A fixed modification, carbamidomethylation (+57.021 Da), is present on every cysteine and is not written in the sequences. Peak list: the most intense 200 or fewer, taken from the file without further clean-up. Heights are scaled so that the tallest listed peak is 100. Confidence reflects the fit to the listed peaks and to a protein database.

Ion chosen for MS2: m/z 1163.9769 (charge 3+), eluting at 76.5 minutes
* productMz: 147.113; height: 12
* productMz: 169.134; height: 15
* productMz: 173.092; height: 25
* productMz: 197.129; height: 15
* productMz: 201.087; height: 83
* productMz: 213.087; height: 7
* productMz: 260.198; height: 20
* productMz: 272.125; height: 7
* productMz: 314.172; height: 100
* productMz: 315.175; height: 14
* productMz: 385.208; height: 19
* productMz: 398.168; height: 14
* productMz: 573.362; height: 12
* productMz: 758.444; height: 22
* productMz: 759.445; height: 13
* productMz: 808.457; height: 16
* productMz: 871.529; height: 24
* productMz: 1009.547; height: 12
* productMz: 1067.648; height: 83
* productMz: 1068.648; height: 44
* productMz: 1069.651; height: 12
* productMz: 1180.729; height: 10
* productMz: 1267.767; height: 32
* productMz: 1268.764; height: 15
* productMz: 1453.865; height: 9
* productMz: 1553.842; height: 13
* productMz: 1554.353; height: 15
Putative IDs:
1) AELAPDGQGATLRIPITCTASVSLPVIGQVVDLK (0.90)
PTMs: only the fixed ones; Molecular formula: C153H261N41O49S; Calculated monoisotopic mass: 3488.8913 Da; Mass error: +5.0 ppm; Observed mass: 3488.909 Da
Peak assignments: 314.17 -> b3, 1067.65 -> y10, 201.09 -> b2, 1068.65 -> y10 M+1, 1267.77 -> y12, 173.09 -> a2, 871.53 -> y8, 758.44 -> y7, 260.20 -> y2, 385.21 -> b4, 1268.76 -> y12 M+1, 197.13 -> int PV, 169.13 -> int PV-CO, 315.18 -> b3 M+1, 398.17 -> int PDGQ, 759.45 -> y7 M+1, 1069.65 -> y10 M+2, 147.11 -> y1, 573.36 -> y5, 1180.73 -> y11, 1453.87 -> y14, 213.09 -> int PD

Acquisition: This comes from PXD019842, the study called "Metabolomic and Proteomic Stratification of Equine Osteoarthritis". Organism(s): Equus caballus. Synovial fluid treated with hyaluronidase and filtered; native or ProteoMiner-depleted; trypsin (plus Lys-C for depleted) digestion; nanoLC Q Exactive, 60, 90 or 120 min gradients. The sample: material: synovial fluid; extract: ProteoMiner depleted. The protease here was trypsin. The measurements were made on Q Exactive.